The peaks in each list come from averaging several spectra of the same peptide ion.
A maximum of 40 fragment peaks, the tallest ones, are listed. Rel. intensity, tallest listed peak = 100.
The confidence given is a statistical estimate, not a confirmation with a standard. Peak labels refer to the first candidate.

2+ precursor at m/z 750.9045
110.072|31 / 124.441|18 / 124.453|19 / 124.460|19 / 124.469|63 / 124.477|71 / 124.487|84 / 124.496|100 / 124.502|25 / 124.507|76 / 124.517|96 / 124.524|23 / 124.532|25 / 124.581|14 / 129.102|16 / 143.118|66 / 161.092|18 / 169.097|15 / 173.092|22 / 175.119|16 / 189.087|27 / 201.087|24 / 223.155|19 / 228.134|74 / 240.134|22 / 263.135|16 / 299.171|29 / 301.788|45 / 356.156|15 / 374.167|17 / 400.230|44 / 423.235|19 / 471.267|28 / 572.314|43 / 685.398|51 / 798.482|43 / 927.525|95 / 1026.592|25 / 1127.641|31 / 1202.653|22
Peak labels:
y1+: 175.119
y4+: 400.230
y5+: 471.267
y6+: 572.314
y7+: 685.398
y8+: 798.482
y9+: 927.525
y10+: 1026.592
y11+: 1127.641
b2+: 189.087
b4+: 374.167
b4-H2O+: 356.156
a2+: 161.092
Top candidate: TSGQTVEIITAPGAR
Estimated probability: 0.99
Formula: C63H109N19O23; Explained intensity: 30%; Order not shown by the fragments: T1-S2, G3-Q4, P12-A14

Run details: Taxon: Escherichia coli. Fragmentation mode: HCD.